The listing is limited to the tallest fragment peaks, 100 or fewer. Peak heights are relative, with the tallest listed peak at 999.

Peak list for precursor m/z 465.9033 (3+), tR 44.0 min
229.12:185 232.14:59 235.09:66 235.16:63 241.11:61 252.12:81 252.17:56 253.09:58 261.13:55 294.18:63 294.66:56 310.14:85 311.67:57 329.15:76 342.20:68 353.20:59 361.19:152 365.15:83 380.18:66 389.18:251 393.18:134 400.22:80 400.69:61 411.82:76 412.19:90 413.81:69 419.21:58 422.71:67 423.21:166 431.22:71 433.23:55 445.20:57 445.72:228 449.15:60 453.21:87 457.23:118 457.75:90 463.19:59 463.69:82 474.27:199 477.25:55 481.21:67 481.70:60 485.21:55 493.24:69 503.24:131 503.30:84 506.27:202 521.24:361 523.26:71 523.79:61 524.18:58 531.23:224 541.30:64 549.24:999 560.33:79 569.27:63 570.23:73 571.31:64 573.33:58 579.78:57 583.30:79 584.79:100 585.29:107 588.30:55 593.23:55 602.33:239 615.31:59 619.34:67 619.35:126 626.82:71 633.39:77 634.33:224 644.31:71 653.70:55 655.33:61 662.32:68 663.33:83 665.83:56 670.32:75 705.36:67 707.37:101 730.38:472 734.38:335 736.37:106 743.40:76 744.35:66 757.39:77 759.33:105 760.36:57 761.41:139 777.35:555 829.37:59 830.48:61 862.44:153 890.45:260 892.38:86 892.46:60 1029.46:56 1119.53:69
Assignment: [Glu->pyro-Glu]-EGKDHLDLLDMK
Estimated probability: 0.70
Neutral mass: 1394.688 Da
Ion assignments:
mz,ion
261.13,y2-17
342.20,internal LDL
380.18,b7-18^2+
389.18,b7^2+
393.18,y3
412.19,b4
445.72,b8^2+
457.23,internal DLLD
481.21,internal DHLD
506.27,y4
531.23,b5-18
549.24,b5
602.33,y5-17
619.35,y5
634.33,y11-17^2+
644.31,b6-18
662.32,b6
734.38,y6
759.33,b7-18
777.35,b7
890.45,b8

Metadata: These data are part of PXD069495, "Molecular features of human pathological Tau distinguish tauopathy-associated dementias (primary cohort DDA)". This sample is of Homo sapiens origin. Experimental condition: material: cerebral cortex; clinical group: Alzheimer disease; extract: sarkosyl-insoluble fraction. Digest: trypsin. Acquisition instrument: timsTOF Pro.